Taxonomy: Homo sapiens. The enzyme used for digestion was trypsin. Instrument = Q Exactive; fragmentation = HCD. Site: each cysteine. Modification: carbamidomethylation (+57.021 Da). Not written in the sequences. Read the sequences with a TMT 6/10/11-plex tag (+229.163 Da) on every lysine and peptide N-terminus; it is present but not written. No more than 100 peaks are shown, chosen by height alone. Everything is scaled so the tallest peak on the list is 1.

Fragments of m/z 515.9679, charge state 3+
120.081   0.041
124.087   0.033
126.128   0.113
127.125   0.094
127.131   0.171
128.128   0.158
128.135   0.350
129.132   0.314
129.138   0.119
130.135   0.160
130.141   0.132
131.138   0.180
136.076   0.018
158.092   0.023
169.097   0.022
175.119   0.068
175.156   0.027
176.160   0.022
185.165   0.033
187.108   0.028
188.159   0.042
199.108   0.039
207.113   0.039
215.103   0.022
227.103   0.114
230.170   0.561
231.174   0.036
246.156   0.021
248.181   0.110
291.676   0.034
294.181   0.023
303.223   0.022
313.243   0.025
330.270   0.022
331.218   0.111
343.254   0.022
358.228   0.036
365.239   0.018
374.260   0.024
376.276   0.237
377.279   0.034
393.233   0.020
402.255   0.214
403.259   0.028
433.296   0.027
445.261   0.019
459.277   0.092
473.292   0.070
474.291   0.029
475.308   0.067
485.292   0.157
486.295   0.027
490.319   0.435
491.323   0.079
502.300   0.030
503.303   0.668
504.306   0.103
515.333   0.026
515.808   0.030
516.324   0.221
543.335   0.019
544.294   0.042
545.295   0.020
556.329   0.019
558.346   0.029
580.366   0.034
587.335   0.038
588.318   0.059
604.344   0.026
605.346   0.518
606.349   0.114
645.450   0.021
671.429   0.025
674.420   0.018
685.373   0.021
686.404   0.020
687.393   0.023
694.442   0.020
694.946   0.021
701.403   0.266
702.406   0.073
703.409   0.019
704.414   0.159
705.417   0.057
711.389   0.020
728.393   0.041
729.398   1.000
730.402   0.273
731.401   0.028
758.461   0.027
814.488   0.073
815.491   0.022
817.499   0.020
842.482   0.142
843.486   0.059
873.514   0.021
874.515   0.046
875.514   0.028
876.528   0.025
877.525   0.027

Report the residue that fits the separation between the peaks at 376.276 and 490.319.
They sit 114.043 apart, and that matches asparagine (N) (residue mass 114.043).

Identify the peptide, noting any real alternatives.
TATPEIVDNK, probability 0.99

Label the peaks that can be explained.
- 126.128: reporter
- 127.125: reporter
- 127.131: reporter
- 128.128: reporter
- 128.135: reporter
- 129.132: reporter
- 129.138: reporter
- 130.135: reporter
- 130.141: reporter
- 131.138: reporter
- 187.108: internal VD-CO
- 199.108: internal TP
- 215.103: internal VD
- 227.103: internal PE
- 230.170: tag ion
- 231.174: tag ion isotope
- 303.223: a1
- 331.218: b1
- 374.260: a2
- 376.276: y1
- 377.279: y1 isotope
- 402.255: b2
- 403.259: b2 isotope
- 473.292: y2-NH3
- 475.308: a3
- 485.292: b3-H2O
- 486.295: b3-H2O isotope
- 490.319: y2
- 491.323: y2 isotope
- 503.303: b3
- 504.306: b3 isotope
- 587.335: y3-H2O
- 588.318: y3-NH3
- 605.346: y3
- 606.349: y3 isotope
- 686.404: y4-H2O
- 687.393: y4-NH3
- 701.403: a5
- 702.406: a5 isotope
- 703.409: a5 2nd isotope
- 704.414: y4
- 705.417: y4 isotope
- 711.389: b5-H2O
- 729.398: b5
- 730.402: b5 isotope
- 731.401: b5 2nd isotope
- 814.488: a6
- 815.491: a6 isotope
- 817.499: y5
- 842.482: b6
- 843.486: b6 isotope

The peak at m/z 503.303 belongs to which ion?
m/z 503.303 is labelled b3, which refers to the first 3 residues (TAT), charge 1+.